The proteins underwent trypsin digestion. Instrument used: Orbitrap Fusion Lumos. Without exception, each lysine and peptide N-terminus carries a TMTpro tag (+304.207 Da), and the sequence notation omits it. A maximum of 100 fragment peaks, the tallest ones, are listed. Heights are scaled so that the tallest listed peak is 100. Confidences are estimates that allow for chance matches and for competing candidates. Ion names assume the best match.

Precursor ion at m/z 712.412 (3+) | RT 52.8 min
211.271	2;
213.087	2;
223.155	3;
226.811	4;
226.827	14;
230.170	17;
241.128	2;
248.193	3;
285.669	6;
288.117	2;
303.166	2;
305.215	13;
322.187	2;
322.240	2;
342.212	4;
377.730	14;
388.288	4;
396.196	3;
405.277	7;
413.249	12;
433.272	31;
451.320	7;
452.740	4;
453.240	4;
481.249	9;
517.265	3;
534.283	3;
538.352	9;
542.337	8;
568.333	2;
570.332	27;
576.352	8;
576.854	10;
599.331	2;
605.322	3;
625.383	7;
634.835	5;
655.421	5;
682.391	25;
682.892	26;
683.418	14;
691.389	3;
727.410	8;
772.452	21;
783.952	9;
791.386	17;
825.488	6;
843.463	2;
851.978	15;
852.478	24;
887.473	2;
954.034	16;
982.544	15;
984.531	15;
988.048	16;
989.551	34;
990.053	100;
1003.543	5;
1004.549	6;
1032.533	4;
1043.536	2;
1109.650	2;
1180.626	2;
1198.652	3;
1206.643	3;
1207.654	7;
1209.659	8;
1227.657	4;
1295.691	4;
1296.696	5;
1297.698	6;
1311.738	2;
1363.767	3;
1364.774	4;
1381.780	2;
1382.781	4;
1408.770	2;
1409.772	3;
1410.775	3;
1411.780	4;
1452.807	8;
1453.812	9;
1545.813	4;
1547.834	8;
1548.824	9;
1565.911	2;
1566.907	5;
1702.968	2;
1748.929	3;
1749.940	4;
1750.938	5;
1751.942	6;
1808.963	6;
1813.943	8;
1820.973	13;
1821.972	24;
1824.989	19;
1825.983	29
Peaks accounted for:
- y1, 451.320
- y2, 538.352
- y3, 625.383
- y4, 772.452
- y5, 887.473
- y6, 984.531
- y8(2+), 599.331
- y10, 1381.780
- y10(2+), 691.389
- y11, 1452.807
- y13, 1702.968
- y13(2+), 851.978
- b1, 433.272
- b2, 570.332
- b2(2+), 285.669
- b3, 683.418
- b3(2+), 342.212
- b4(2+), 377.730
- b5, 825.488
- b5(2+), 413.249
- b8(2+), 576.352
- b10, 1363.767
- b10(2+), 682.391
- y8-17, 1180.626
- y13-17(2+), 843.463
- a1, 405.277
- a2, 542.337
- a3, 655.421
- internal HIA, 322.187
- cleaved tag, 305.215
- b8(2+) 13C, 576.854
- b10(2+) 13C, 682.892
- y13(2+) 13C, 852.478
- y11 13C, 1453.812
Top candidate: QHIAALGRPDFSSK
Est. probability: 0.99
Intensity explained: 40% | Bonds covered: 12 of 13 | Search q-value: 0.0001 | Residues the ladder does not order: G7-R8